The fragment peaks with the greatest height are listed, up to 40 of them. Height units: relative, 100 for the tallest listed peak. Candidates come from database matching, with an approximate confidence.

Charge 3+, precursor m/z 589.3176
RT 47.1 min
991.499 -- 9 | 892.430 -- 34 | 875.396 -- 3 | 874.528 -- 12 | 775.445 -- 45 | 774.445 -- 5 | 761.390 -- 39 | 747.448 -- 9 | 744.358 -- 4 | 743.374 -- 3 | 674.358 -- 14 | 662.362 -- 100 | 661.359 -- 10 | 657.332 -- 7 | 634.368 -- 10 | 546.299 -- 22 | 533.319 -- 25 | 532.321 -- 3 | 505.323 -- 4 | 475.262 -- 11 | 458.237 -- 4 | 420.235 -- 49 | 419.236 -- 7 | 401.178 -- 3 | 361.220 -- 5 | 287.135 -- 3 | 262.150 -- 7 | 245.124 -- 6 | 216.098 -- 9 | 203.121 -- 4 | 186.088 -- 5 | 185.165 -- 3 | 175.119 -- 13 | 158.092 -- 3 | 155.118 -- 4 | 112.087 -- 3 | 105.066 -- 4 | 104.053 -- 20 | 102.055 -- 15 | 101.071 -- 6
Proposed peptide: [iTRAQ8plex]-DIELVMSQANVSR, probability 99%
Elemental formula: C67[13C]7H128N21[15N]O25S | Calculated mass: 1764.9347 Da | Precursor mass error: -2.1 ppm | Cleavages seen: 12 of 12 | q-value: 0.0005 | Order not fixed by the main ion series: none
Matched peaks: 101.071 imm. Q, 102.055 imm. E, 104.053 imm. M, 112.087 imm. R-17, 158.092 y1-17, 175.119 y1, 186.088 int(AN), 216.098 int(SQ), 245.124 y2-17, 262.150 y2, 287.135 int(SQA), 361.220 y3, 401.178 int(SQAN), 420.235 b1, 458.237 y4-17, 475.262 y4, 505.323 a2, 533.319 b2, 546.299 y5, 634.368 a3, 657.332 y6-17, 662.362 b3, 674.358 y6, 743.374 y7-18, 744.358 y7-17, 761.390 y7, 775.445 b4, 875.396 y8-17, 892.430 y8, 991.499 y9

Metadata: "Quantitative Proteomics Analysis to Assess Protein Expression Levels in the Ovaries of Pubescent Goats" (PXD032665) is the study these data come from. Organism(s): Capra hircus. Recorded for this sample: strain: Anhui white goat; material: ovary; itraq mix: prepubertal and pubertal ovaries. The digesting enzyme was trypsin. Recorded on Q Exactive HF.